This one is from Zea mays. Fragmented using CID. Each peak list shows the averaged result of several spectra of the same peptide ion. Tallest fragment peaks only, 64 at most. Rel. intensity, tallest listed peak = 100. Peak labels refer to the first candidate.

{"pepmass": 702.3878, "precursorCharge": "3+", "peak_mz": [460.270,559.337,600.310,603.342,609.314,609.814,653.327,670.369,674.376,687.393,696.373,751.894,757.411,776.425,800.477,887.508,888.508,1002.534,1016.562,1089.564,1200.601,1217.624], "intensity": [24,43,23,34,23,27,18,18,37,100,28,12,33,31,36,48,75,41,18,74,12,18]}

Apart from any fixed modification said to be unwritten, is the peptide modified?
No modification to report.

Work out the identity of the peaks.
[(460.270, "y4+"), (559.337, "y5+"), (600.310, "y11-H2O++"), (603.342, "b5+"), (609.314, "y11++"), (609.814, "b11++"), (653.327, "b12++"), (670.369, "y6-NH3+"), (674.376, "b6+"), (687.393, "y6+"), (696.373, "p-H2O+++"), (751.894, "y14++"), (757.411, "b7-H2O+"), (800.477, "y7+"), (887.508, "y8+"), (888.508, "b8+"), (1002.534, "y9+"), (1016.562, "b9+"), (1089.564, "y10+"), (1200.601, "b11-H2O+"), (1217.624, "y11+")]

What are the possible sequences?
LKDFVATLQSDSIQVEIAK
ID confidence: 0.99

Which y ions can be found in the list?
y4, y5, y6, y7, y8, y9, y10, y11 and y14.

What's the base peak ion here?
Peak m/z 687.393 -> y6+: the last 6 residues (QVEIAK), charge 1+.

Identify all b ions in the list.
b5, b6, b8, b9, b11 and b12.